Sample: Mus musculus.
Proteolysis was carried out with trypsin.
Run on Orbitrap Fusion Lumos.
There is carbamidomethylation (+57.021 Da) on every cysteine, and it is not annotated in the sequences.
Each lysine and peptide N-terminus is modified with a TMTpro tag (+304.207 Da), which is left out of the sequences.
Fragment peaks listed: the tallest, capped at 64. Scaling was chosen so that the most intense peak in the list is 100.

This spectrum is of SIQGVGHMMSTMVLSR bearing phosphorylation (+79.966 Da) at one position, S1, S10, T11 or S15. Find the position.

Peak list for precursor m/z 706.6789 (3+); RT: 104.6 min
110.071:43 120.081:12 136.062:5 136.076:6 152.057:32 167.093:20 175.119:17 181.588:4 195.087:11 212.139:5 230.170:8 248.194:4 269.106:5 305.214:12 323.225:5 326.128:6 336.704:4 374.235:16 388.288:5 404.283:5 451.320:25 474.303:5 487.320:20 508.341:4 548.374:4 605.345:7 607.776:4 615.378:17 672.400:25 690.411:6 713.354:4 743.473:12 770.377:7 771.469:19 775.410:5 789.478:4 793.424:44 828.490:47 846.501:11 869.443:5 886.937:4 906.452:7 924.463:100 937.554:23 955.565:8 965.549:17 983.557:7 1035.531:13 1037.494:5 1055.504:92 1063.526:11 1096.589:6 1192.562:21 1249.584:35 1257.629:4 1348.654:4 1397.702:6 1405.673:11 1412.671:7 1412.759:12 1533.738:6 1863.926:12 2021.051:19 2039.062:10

The modified residue is S1: S[Phospho]IQGVGHMMSTMVLSR. The modification must be on S1, not on S10, to fit y_7+ at 793.424, y_8+ at 924.463 and y_9+ at 1055.504. S1 accounts for y_7+ at 793.424, y_8+ at 924.463 and y_9+ at 1055.504, which T11 cannot do. The site that agrees with y_7+ at 793.424, y_8+ at 924.463 and y_9+ at 1055.504 is S1 and not S15.

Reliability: 0.99
Peak annotations: imm H (110.071), int. GH-CO (167.093), y_1+ (175.119), int. GH (195.087), int. HM (269.106), cleaved tag (305.214), int. GHM (326.128), y_4+ (474.303), b_2-H3PO4+ (487.320), y_5+ (605.345), b_3-H3PO4+ (615.378), b_4-H3PO4+ (672.400), b_3+ (713.354), b_4+ (770.377), b_5-H3PO4+ (771.469), y_7-H2O+ (775.410), y_7+ (793.424), b_6-H3PO4+ (828.490), b_5+ (869.443), y_8-H2O+ (906.452), y_8+ (924.463), b_7-H3PO4+ (965.549), a_7+ (1035.531), y_9-H2O+ (1037.494), y_9+ (1055.504), b_7+ (1063.526), b_8-H3PO4+ (1096.589), y_10+ (1192.562), y_11+ (1249.584), y_12+ (1348.654), y_13+ (1405.673), y_14+ (1533.738)